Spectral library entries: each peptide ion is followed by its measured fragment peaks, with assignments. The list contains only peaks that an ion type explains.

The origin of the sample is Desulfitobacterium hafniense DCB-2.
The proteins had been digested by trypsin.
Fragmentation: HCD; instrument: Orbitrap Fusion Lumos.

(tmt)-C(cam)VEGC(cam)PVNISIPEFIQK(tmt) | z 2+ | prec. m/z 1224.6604
169.134;0.12 [internal PV-CO]
197.129;0.07 [internal PV]
199.108;0.05 [internal PE-CO]
227.103;0.24 [internal PE]
230.171;0.88 [intact tag]
297.157;0.09 [internal NIS-H2O]
311.172;0.27 [internal PVN]
315.167;0.04 [internal NIS]
357.160;0.04 [internal C(cam)PV]
362.207;0.30 [a1]
374.172;0.25 [internal PEF]
376.277;0.41 [y1]
390.202;0.73 [b1]
424.257;0.07 [internal PVNI]
461.276;0.19 [a2]
486.326;0.04 [y2-H2O]
487.256;0.07 [internal IPEF]
487.310;0.11 [y2-NH3]
489.271;0.27 [b2]
504.337;0.46 [y2]
511.290;0.04 [internal PVNIS]
590.319;0.12 [a3]
617.421;0.19 [y3]
618.314;0.48 [b3]
675.336;0.31 [b4]
764.489;0.24 [y4]
807.372;0.68 [a5]
835.367;0.89 [b5]
893.532;0.05 [y5]
932.419;0.05 [b6]
973.560;0.05 [y6-NH3]
990.585;1.00 [y6]
1003.493;0.15 [a7]
1031.488;0.28 [b7]
1103.671;0.08 [y7]
1104.671;0.09 [y7 isotope]
1117.537;0.06 [a8]
1118.538;0.07 [a8 isotope]
1145.532;0.40 [b8]
1190.701;0.10 [y8]
1191.704;0.13 [y8 isotope]
1230.622;0.05 [a9]
1258.616;0.13 [b9]
1327.637;0.15 [b10-H2O]
1345.646;0.14 [b10]
1346.651;0.15 [b10 isotope]
1440.726;0.04 [b11-H2O]
1441.718;0.05 [b11-NH3]
Probability correct: 99%

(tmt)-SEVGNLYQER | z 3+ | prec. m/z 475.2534
102.055;0.11 [immonium E]
136.076;0.43 [immonium Y]
158.093;0.16 [y1-NH3]
175.119;0.52 [y1]
230.171;1.00 [intact tag]
286.152;0.15 [y2-H2O]
304.162;0.11 [y2]
317.204;0.25 [b1]
415.195;0.10 [y3-NH3]
418.253;0.12 [a2]
432.222;0.30 [y3]
446.249;0.52 [b2]
545.319;0.20 [b3]
574.342;0.14 [a4]
595.285;0.43 [y4]
602.340;0.24 [b4]
688.387;0.09 [a5]
708.370;0.07 [y5]
716.383;0.33 [b5]
Probability correct: 99%

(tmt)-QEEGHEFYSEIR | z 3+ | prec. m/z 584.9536
102.055;0.05 [immonium E]
110.071;1.00 [immonium H]
120.081;0.08 [immonium F]
136.076;0.14 [immonium Y]
158.093;0.05 [y1-NH3]
175.119;0.26 [y1]
230.171;0.53 [intact tag]
271.177;0.06 [y2-NH3]
288.203;0.22 [y2]
358.230;0.08 [b1]
405.702;0.13 [b5++]
470.223;0.12 [b6++]
487.273;0.20 [b2]
504.279;0.08 [y4]
588.320;0.06 [a3]
616.316;0.16 [b3]
645.341;0.07 [a4]
667.342;0.13 [y5]
673.336;0.44 [b4]
810.391;0.04 [b5]
814.409;0.21 [y6]
943.452;0.15 [y7]
Probability correct: 99%

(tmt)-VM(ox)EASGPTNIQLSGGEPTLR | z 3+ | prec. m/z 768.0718
155.082;0.07 [internal GP]
158.093;0.05 [y1-NH3]
171.114;0.14 [internal PT-CO]
175.120;0.29 [y1]
181.098;0.21 [internal PT-H2O]
199.109;0.12 [internal PT]
200.140;0.09 [internal NI-CO]
214.156;0.06 [internal IQ-CO]
228.135;0.06 [internal NI]
230.171;0.20 [intact tag]
238.120;0.15 [internal GPT-H2O]
242.151;0.10 [internal IQ]
256.130;0.05 [internal GPT]
271.178;0.10 [y2-NH3]
288.204;0.07 [y2]
295.141;0.09 [internal PTN-H2O]
301.245;0.18 [a1]
313.152;0.13 [internal PTN]
329.240;0.13 [b1]
370.174;0.05 [internal GPTN]
412.278;0.05 [b2-CH4SO]
469.279;0.29 [y4-NH3]
476.277;0.09 [b2]
486.306;0.69 [y4]
541.321;0.14 [b3-CH4SO]
577.325;0.06 [a3]
605.320;0.28 [b3]
612.358;0.19 [b4-CH4SO]
648.362;0.06 [a4]
672.370;0.14 [y6]
676.357;0.41 [b4]
699.391;0.23 [b5-CH4SO]
729.392;0.47 [y7]
735.394;0.07 [a5]
745.379;0.06 [b5-H2O]
756.412;0.28 [b6-CH4SO]
763.389;0.48 [b5]
802.400;0.17 [b6-H2O]
816.424;1.00 [y8]
820.411;0.82 [b6]
929.508;0.65 [y9]
954.513;0.10 [b8-CH4SO]
1000.501;0.22 [b8-H2O]
1018.512;0.16 [b8]
1039.556;0.10 [y10-H2O]
1040.548;0.21 [y10-NH3]
1057.567;0.47 [y10]
1068.556;0.28 [b9-CH4SO]
1132.555;0.35 [b9]
1170.651;0.07 [y11]
1181.641;0.06 [b10-CH4SO]
1245.637;0.05 [b10]
Probability correct: 99%